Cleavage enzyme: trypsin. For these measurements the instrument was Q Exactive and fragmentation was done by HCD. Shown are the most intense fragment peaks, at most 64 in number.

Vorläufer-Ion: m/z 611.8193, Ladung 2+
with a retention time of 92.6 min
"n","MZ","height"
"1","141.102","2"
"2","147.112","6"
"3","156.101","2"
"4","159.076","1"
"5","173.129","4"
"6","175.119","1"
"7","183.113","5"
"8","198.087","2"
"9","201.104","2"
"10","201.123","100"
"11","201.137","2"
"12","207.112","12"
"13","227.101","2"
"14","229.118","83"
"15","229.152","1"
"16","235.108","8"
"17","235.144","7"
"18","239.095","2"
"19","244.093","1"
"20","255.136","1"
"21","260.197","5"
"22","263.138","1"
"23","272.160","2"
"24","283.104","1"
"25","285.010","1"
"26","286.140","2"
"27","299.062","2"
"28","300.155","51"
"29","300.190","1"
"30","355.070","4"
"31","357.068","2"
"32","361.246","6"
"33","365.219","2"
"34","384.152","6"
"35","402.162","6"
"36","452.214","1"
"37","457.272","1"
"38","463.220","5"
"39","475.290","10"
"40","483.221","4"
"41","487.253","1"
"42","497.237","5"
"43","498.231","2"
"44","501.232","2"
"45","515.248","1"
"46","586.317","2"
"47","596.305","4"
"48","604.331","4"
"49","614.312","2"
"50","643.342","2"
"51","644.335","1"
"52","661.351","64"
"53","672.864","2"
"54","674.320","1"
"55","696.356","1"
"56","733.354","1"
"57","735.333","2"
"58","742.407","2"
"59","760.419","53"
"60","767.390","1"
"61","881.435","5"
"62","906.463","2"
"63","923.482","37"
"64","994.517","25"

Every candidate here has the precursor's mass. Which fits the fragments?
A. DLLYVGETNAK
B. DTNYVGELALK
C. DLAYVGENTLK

Choice C, DLAYVGENTLK.

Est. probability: 99%
Explained peaks: y(1) 147.11, y(2) 260.20, y(3) 361.25, y(4) 475.29, y(5) 604.33, y(6) 661.35, y(7) 760.42, y(8) 923.48, y(9) 994.52, b(2) 229.12, b(3) 300.16, b(4) 463.22, y(4)-H2O 457.27, y(5)-H2O 586.32, y(6)-H2O 643.34, y(7)-H2O 742.41, y(8)-NH3 906.46, a(2) 201.12, a(3) 272.16, internal AY-CO 207.11, internal AY 235.11, internal YV-CO 235.14, internal EN 244.09, internal YV 263.14, internal VGE 286.14, internal GENT 402.16